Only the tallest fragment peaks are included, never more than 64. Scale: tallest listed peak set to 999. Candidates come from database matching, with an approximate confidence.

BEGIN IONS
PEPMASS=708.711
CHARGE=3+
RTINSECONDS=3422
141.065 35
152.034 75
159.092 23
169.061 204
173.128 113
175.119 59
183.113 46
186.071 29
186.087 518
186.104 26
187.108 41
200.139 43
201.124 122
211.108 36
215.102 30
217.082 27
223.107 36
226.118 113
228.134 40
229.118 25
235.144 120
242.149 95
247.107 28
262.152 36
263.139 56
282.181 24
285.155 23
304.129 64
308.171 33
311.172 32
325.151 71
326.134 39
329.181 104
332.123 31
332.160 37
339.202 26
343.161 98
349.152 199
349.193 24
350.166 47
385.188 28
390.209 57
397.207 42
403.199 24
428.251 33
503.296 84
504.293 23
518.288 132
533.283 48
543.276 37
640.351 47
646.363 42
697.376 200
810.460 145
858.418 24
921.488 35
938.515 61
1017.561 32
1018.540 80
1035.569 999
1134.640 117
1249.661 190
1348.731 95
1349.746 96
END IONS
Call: GQYVSLQVDVPQLGHLQSR
Confidence in the match: 0.99
Formula: C93H150N28O29
Bonds covered: 14 of 18
From protein: nitric oxide dioxygenase (MMYC01_207155, A0A175W1X2)
Specificity: one end was not made by the enzyme
Peak assignments: 169.06 [b2-NH3+]; 173.13 [SL-CO internal]; 175.12 [y1+]; 183.11 [SL-H2O internal]; 186.09 [b2+]; 187.11 [VS internal]; 200.14 [QV-CO internal]; 201.12 [SL internal]; 215.10 [VD internal]; 226.12 [PQ internal]; 228.13 [QV internal]; 235.14 [YV-CO internal]; 242.15 [LQ internal]; 262.15 [y2+]; 263.14 [YV internal]; 308.17 [LGH internal]; 311.17 [SLQ-H2O internal]; 329.18 [SLQ internal]; 332.12 [b3-NH3+]; 339.20 [PQL internal]; 343.16 [QVD internal]; 349.15 [b3+]; 349.19 [y6++]; 390.21 [y3+]; 428.25 [VSLQ internal]; 503.30 [y4+]; 518.29 [y9++]; 533.28 [PQLGH internal]; 640.35 [y5+]; 646.36 [PQLGHL internal]; 697.38 [y6+]; 810.46 [y7+]; 921.49 [y8-NH3+]; 938.52 [y8+]; 1017.56 [y9-H2O+]; 1018.54 [y9-NH3+]; 1035.57 [y9+]; 1134.64 [y10+]; 1249.66 [y11+]; 1348.73 [y12+]; 1349.75 [y12+ isotope]

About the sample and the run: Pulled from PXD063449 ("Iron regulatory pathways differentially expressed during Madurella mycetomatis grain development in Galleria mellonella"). Sample from Madurella mycetomatis. Sample conditions: strain: MM55; material: mycelia; treatment: iron limitation; time: 7 days; medium: iron-deplete yeast nitrogen base with glucose and glutamine, pH 6.5; extract: SDS lysate, FASP tryptic digest. Enzyme: trypsin. Data were collected with HCD fragmentation on Q Exactive.